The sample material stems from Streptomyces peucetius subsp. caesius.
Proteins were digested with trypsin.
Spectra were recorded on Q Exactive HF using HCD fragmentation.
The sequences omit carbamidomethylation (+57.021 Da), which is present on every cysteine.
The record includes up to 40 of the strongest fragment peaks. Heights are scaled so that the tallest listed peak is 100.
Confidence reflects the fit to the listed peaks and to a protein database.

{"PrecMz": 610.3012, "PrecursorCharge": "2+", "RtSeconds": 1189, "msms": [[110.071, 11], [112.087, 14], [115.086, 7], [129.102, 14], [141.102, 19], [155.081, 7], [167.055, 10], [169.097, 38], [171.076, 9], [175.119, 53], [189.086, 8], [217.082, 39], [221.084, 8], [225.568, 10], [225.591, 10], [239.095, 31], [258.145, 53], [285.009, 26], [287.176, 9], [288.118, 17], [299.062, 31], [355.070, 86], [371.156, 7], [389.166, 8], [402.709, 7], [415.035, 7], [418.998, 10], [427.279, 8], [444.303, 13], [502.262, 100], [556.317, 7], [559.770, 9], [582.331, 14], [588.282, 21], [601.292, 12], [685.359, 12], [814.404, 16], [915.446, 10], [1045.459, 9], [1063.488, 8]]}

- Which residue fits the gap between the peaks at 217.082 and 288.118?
  Peak-to-peak difference 71.036; matches alanine (A), residue mass 71.037.

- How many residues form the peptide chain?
  Residue count: 10.

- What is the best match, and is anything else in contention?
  {"TDATEEELRR": 0.99}

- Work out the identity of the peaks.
  175.119 [y1] | 444.303 [y3] | 502.262 [y8²⁺] | 559.770 [y9²⁺] | 217.082 [b2] | 288.118 [b3] | 389.166 [b4] | 427.279 [y3-NH3] | 556.317 [y4-NH3] | 685.359 [y5-NH3] | 814.404 [y6-NH3] | 915.446 [y7-NH3] | 371.156 [b4-H2O] | 189.086 [a2] | 601.292 [precursor-H2O²⁺] | 112.087 [imm R-NH3]

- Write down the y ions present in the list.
  y1, y3, y8 and y9.

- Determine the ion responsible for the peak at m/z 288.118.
  For m/z 288.118, the assignment is b3: the first 3 residues (TDA), charge 1+.

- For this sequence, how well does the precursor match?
  A theoretical m/z of 610.2993 puts the error at +3.1 ppm.